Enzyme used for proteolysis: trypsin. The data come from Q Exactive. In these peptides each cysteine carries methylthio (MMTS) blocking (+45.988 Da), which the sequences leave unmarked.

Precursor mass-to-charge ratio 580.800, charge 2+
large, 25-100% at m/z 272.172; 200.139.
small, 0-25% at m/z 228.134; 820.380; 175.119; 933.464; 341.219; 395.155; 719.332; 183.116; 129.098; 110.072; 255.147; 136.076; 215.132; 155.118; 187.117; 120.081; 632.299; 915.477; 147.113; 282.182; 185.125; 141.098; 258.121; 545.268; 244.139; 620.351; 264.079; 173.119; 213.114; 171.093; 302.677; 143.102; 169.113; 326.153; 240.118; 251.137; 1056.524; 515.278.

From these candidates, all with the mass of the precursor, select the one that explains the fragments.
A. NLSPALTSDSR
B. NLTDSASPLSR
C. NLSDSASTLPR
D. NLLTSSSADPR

D.

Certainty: confident
Peak identities: 272.172 = y2, 200.139 = a2, 228.134 = b2, 820.380 = y8, 175.119 = y1, 933.464 = y9, 341.219 = b3, 719.332 = y7, 255.147 = y2-NH3, 632.299 = y6, 545.268 = y5